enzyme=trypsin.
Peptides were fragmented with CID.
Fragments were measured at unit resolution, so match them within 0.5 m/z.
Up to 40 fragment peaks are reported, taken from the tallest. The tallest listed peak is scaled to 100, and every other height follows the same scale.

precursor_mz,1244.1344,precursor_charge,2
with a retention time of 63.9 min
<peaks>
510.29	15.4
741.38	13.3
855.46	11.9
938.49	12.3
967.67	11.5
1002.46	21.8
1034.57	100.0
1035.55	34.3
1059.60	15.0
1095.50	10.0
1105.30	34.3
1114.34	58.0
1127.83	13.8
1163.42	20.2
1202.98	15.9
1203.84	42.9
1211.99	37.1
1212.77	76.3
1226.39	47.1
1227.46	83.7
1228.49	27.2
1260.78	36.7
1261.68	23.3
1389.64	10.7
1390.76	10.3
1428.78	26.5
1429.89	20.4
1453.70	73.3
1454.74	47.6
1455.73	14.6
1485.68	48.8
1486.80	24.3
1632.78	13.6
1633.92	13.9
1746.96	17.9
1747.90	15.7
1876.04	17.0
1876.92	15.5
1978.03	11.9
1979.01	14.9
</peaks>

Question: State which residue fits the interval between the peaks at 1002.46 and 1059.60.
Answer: The gap is 57.14, which matches glycine (G), residue mass 57.02.

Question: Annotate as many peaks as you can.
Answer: 510.29 y4 | 1034.57 y9 | 1163.42 y10 +E | 1260.78 y11 +P | 1428.78 y13 +PA | 1485.68 y14 +G | 1632.78 y15 +M[Oxidation] | 1746.96 y16 +N | 1876.04 y17 +E | 938.49 y17++ | 1114.34 y20++ +HTL | 741.38 b6 | 855.46 b7 +N | 1002.46 b8 +M[Oxidation] | 1059.60 b9 +G | 1227.46 b11 +PA | 1453.70 b13 +PE | 1978.03 b18 | 1127.83 b20++ +LY | 1105.30 y20-H2O++ | 1035.55 y9 isotope | 1228.49 b11 isotope | 1261.68 y11 isotope | 1429.89 y13 isotope | 1454.74 b13 isotope | 1486.80 y14 isotope | 1633.92 y15 isotope | 1747.90 y16 isotope | 1876.92 y17 isotope | 1979.01 b18 isotope

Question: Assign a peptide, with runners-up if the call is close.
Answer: FLHTLENM[Oxidation]GPAPEPNLTVLYSK 99%

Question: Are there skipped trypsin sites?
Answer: None present.

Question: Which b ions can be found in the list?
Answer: b6, b7, b8, b9, b11, b13, b18 and b20.

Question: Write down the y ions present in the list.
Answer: y4, y9, y10, y11, y13, y14, y15, y16, y17 and y20.